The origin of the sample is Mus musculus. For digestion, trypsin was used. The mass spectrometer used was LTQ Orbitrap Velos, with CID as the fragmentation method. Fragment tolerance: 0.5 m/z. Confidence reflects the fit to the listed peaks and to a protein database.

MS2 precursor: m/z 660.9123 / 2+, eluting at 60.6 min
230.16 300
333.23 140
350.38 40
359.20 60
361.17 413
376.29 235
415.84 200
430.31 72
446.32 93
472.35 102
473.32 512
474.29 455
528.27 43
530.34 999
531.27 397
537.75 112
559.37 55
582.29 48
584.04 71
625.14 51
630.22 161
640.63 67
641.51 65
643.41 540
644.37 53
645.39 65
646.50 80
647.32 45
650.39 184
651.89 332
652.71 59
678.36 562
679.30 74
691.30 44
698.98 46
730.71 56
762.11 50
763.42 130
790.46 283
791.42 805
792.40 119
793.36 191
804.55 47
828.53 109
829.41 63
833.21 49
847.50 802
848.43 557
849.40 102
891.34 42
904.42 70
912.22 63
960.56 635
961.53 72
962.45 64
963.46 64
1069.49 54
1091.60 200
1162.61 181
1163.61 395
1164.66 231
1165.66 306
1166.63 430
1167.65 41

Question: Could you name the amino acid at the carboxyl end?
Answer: Lysine, i.e. K.

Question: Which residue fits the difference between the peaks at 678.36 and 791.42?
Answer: The gap is 113.06, which matches leucine or isoleucine (L/I), residue mass 113.08.

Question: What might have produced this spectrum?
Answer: (+229.16)-MLGFLGPK(+229.16)
Posterior probability: 99%

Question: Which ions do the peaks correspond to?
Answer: 333.23 a1; 359.20 y1-NH3; 361.17 b1; 376.29 y1; 446.32 a2; 473.32 y2; 530.34 y3; 643.41 y4; 644.37 y4 iso1; 650.39 a4; 651.89 parent-H2O++; 678.36 b4; 679.30 b4 iso1; 763.42 a5; 790.46 y5; 791.42 b5; 792.40 b5 iso1; 847.50 y6; 960.56 y7; 961.53 y7 iso1

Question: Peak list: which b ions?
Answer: b1, b4 and b5.